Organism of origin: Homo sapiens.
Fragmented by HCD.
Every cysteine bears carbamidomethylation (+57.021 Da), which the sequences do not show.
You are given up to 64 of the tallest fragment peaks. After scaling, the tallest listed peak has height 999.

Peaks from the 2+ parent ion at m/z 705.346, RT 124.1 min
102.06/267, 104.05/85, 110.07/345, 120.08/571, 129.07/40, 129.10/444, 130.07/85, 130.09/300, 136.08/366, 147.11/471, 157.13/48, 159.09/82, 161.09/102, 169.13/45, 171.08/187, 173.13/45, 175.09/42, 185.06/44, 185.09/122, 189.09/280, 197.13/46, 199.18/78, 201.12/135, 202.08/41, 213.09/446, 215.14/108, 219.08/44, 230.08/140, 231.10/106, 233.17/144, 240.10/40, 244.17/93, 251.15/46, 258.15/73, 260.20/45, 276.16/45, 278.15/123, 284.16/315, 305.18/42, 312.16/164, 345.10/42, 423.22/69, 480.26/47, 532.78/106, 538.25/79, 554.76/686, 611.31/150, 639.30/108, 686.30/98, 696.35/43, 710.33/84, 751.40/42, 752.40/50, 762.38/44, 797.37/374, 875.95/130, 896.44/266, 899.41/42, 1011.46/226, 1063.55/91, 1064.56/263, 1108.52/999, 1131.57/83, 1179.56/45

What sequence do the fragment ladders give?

For precursor m/z 705.346 and charge 2+: neutral mass 1408.677 Da.

y-ion ladder, read starting at the C-terminus, from H2O plus a proton (19.018):
y1 147.11: +128.09 = K
y2 276.16: +129.05 = E
y3 423.22: +147.06 = F
y4 538.25: +115.03 = D
y5 639.30: +101.05 = T
y6 710.33: +71.03 = A
y7 797.37: +87.04 = S
y8 896.44: +99.07 = V
y9 1011.46: +115.02 = D
y10 1108.52: +97.06 = P
Intact peptide (MH+) less the final y ion: 301.16 = a stretch of undetermined residues

Result: <gap 301.16>PDVSATDFEK, incomplete where a mass is shown.

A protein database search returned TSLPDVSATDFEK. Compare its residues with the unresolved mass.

TSL accounts for the 301.16 gap (calc. 301.164).
Whole peptide: calculated 1408.672 Da, measured 1408.677.

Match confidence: firm
Assigned peaks: imm. E = 102.06, imm. F = 120.08, y1-H2O = 129.10, y1-NH3 = 130.09, y1 = 147.11, a2 = 161.09, b2-H2O = 171.08, internal SL-CO = 173.13, internal PD-CO = 185.09, b2 = 189.09, internal SL = 201.12, internal PD = 213.09, y2-H2O = 258.15, y2 = 276.16, b3-H2O = 284.16, internal PDV = 312.16, y3 = 423.22, y4 = 538.25, y10²⁺ = 554.76, y11²⁺ = 611.31, y5 = 639.30, y6 = 710.33, y7 = 797.37, y8 = 896.44, y9 = 1011.46, y10 = 1108.52